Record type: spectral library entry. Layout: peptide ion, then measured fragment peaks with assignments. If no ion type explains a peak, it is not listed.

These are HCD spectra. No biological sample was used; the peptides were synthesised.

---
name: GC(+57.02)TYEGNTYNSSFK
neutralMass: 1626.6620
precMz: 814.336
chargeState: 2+
mz: [129.102, 130.086, 133.042, 136.076, 147.113, 190.064, 218.059, 237.123, 247.107, 262.085, 265.117, 293.113, 294.181, 301.095, 319.106, 350.134, 376.150, 381.212, 394.160, 451.182, 454.175, 464.159, 468.248, 482.168, 573.759, 582.287, 593.201, 611.210, 646.279, 646.779, 655.286, 696.805, 705.813, 745.351, 805.331, 805.820, 846.398, 866.298, 883.331, 942.435, 943.422, 960.441, 999.455, 1000.438, 1017.461, 1128.493, 1129.482, 1146.504, 1291.557, 1292.539, 1309.568, 1392.615, 1393.580, 1410.615]
i: [2, 2, 1, 5, 6, 7, 30, 20, 6, 2, 14, 6, 7, 20, 26, 3, 6, 10, 7, 1, 6, 13, 13, 4, 2, 19, 6, 5, 2, 2, 5, 28, 6, 19, 6, 4, 21, 2, 2, 2, 2, 17, 5, 10, 100, 10, 8, 72, 3, 4, 42, 3, 3, 30]
ann: ["y1-18", "y1-17", "imm. C(cam)", "imm. Y", "y1", "a2", "b2", "TY-28 internal", "TY-18 internal", "C(+57.02)T internal", "TY internal", "YE internal", "y2", "b3-18", "b3", "YEG internal", "TYE-18 internal", "y3", "TYE internal", "TYEG internal", "a4", "b4-18", "y4", "b4", "y10(2+)", "y5", "b5-18", "b5", "y11-18(2+)", "y11-17(2+)", "y11(2+)", "y12-18(2+)", "y12(2+)", "y6", "precursor-18(2+)", "precursor-17(2+)", "y7", "b8-17", "b8", "y8-18", "y8-17", "y8", "y9-18", "y9-17", "y9", "y10-18", "y10-17", "y10", "y11-18", "y11-17", "y11", "y12-18", "y12-17", "y12"]
Conf.: 99%